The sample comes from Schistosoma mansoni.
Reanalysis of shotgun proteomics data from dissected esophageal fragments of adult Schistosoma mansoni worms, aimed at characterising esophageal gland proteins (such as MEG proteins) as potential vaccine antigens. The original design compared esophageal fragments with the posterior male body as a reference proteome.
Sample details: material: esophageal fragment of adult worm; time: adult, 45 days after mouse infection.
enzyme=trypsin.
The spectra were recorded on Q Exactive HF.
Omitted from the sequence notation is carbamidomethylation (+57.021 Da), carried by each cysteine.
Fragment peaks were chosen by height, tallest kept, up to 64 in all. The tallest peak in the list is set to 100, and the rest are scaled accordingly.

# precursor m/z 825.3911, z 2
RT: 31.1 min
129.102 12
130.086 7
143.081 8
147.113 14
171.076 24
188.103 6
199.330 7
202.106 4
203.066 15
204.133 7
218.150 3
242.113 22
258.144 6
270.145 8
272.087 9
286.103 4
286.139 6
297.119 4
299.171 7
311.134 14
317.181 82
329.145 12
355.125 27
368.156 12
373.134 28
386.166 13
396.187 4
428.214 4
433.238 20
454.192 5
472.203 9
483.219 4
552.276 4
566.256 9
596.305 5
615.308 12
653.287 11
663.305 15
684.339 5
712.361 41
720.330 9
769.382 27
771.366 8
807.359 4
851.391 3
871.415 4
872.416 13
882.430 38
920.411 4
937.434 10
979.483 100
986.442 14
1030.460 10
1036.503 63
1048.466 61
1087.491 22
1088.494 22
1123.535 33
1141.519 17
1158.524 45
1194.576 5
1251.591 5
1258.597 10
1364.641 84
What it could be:
- DGIP[Oxidation]GASGPP[Oxidation]GPP[Oxidation]GQP[Oxidation]GK [more likely than not]
Precursor neutral mass: 1648.768 Da
Matched peaks: [(129.102, "y1-18"), (130.086, "y1-17"), (143.081, "internal P[Oxidation]G-28"), (147.113, "y1"), (171.076, "internal P[Oxidation]G"), (204.133, "y2"), (242.113, "internal QP[Oxidation]"), (258.144, "a3"), (286.139, "b3"), (299.171, "y3-18"), (317.181, "y3"), (329.145, "internal P[Oxidation]GAS"), (386.166, "internal P[Oxidation]GASG"), (396.187, "internal PP[Oxidation]GQ"), (428.214, "y4-17"), (483.219, "internal P[Oxidation]GASGP"), (566.256, "internal P[Oxidation]GPP[Oxidation]GQ"), (615.308, "y6"), (653.287, "b8-18"), (712.361, "y7"), (769.382, "y8"), (882.430, "y9"), (920.411, "b11-18"), (979.483, "y10"), (1036.503, "y11"), (1123.535, "y12"), (1194.576, "y13"), (1251.591, "y14"), (1364.641, "y15")]